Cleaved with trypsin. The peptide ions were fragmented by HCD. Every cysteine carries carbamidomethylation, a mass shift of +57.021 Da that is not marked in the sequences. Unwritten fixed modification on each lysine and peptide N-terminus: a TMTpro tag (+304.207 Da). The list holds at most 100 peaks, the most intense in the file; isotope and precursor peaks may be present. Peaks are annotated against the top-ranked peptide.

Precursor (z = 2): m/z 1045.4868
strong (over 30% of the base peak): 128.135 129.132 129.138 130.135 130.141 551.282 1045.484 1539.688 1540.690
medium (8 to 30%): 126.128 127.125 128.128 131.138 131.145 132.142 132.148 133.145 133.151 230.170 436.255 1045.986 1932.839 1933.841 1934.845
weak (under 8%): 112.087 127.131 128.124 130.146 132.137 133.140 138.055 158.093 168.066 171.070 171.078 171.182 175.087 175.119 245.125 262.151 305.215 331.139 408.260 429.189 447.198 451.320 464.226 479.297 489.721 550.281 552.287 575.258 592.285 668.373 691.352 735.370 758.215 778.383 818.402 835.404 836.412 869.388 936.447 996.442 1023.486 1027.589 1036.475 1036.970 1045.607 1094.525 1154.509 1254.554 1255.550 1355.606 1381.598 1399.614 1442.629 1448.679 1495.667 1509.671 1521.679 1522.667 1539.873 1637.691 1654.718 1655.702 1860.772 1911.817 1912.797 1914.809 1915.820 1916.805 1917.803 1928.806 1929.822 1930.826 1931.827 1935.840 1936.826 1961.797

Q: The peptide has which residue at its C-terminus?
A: Arginine, R.

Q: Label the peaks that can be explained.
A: y1 +R (175.119) | y2 +S (262.151) | y3 +W[Oxidation] (464.226) | y4 +Q (592.285) | y5 +V (691.352) | y6 +S (778.383) | y7 +G (835.404) | y8 +T (936.447) | y9 +S (1023.486) | y10 +A (1094.525) | y11 +C (1254.554) | y12 +T (1355.606) | y13 +S (1442.629) | y14 +P (1539.688) | y15 +D (1654.718) | b1 +M (436.255) | b2 +D (551.282) | b4 +PS (735.370) | b6 +TC (996.442) | b8 +AS (1154.509) | b11 +TGS (1399.614) | y1-NH3 (158.093) | y2-NH3 (245.125) | y3-NH3 (447.198) | y4-NH3 (575.258) | y14-H2O (1521.679) | y15-NH3 (1637.691) | b5-H2O (818.402) | b11-H2O (1381.598) | a1 (408.260) | p-H2O^2 (1036.475) | p^2 (1045.484) | internal QW[Oxidation] (331.139) | immonium R-NH3 (112.087) | whole tag (305.215) | reporter (126.128) | reporter (127.125) | reporter (127.131) | reporter (128.124) | reporter (128.128) | reporter (128.135) | reporter (129.132) | reporter (129.138) | reporter (130.135) | reporter (130.141) | reporter (130.146) | reporter (131.138) | reporter (131.145) | reporter (132.137) | reporter (132.142) | reporter (132.148) | reporter (133.140) | reporter (133.145) | reporter (133.151) | b2 isotope (552.287) | y7 isotope (836.412) | p-H2O^2 isotope (1036.970) | p^2 isotope (1045.986) | y11 isotope (1255.550) | y14 isotope (1540.690)

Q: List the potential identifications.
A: MDPSTCASTGSVQW[Oxidation]SR 0.90

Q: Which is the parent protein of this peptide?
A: Disintegrin and metalloproteinase domain-containing protein 10 (ADAM10, O14672, Homo sapiens), residues 602 to 617.

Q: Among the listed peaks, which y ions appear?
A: y1, y2, y3, y4, y5, y6, y7, y8, y9, y10, y11, y12, y13, y14 and y15.